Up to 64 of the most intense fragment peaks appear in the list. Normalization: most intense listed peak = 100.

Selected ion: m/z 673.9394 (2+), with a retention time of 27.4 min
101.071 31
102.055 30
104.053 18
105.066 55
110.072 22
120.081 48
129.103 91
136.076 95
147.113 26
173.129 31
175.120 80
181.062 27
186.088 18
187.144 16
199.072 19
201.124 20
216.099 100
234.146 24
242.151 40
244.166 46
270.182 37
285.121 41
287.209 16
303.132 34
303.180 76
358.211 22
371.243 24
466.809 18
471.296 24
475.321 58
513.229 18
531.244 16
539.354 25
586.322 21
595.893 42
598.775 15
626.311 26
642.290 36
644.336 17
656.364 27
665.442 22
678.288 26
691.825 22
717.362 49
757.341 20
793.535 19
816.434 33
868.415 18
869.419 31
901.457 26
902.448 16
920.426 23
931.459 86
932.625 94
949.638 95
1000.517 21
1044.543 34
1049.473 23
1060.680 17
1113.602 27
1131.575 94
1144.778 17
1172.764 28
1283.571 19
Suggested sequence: GVLQPLLVRPVR [0.90]
Formula: C62H111N19O14; Calculated mass: 1345.8558 Da; Intensity explained: 24%; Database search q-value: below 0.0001; Protein match: ParB family protein (DVU_3360, Q725R4); Protein positions: 63-74; Species: Nitratidesulfovibrio vulgaris; Order taken from the database: G1-V2, P5-R9, P10-V11
Interpreted peaks:
101.071: immonium Q
129.103: a(2)
175.120: y(1)
270.182: b(3)
371.243: y(3)
466.809: y(8)-NH3++
475.321: y(8)++
539.354: y(9)++
595.893: y(10)++
949.638: y(8)
1060.680: y(9)-NH3
1172.764: b(11)

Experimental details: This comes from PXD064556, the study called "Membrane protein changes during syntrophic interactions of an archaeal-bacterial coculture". Organisms in this study: Nitratidesulfovibrio vulgaris str. Hildenborough and Methanococcus maripaludis S2. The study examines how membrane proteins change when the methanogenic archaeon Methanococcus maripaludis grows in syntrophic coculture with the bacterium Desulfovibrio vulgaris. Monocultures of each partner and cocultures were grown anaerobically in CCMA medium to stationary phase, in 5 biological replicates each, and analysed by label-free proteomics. The proteins were cleaved with trypsin. Instrument = Orbitrap Exploris 480; fragmentation = HCD.